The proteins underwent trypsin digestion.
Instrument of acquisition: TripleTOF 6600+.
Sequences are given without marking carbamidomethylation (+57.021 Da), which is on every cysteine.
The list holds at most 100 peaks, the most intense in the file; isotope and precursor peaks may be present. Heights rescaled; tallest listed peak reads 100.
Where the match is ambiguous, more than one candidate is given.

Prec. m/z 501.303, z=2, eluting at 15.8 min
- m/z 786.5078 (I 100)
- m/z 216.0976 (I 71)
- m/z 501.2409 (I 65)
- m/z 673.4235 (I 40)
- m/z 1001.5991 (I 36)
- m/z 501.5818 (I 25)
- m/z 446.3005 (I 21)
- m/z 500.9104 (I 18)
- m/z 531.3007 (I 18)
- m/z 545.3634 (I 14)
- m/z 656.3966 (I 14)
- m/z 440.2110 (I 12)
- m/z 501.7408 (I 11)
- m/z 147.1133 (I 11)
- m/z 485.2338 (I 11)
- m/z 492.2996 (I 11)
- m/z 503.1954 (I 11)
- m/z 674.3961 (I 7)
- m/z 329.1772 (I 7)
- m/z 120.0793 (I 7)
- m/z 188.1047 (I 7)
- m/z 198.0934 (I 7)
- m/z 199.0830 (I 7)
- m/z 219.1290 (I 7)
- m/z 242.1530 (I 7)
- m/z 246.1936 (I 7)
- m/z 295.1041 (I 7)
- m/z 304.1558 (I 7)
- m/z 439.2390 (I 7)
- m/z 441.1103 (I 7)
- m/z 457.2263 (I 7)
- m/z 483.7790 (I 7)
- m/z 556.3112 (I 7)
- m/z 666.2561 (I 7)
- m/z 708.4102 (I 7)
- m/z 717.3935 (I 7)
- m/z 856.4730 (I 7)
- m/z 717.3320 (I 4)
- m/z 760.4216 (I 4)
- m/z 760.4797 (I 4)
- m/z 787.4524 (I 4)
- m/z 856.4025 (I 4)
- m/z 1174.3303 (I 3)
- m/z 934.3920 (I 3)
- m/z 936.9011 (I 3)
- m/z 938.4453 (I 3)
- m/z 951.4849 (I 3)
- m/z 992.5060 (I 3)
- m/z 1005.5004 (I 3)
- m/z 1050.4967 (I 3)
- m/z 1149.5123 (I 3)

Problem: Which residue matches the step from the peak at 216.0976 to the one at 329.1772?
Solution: A gap of 113.0796 fits leucine or isoleucine (L/I), residue mass 113.0841.

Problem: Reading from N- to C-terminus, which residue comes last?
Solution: K (lysine).

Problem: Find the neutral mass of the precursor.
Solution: A neutral mass of 1000.591 Da follows from (m/z − 1.00728) × 2.

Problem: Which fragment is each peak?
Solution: y1 at 147.11, y4 at 446.30, y5 at 545.36, y6 at 673.42, y7 at 786.51, b2 at 216.10, b3 at 329.18, b5 at 556.31, y6-NH3 at 656.40, b4-NH3 at 440.21, a2 at 188.10, parent-H2O²⁺ at 492.30, parent at 1001.60

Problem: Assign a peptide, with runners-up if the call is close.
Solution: SQLQVSIVK, 0.99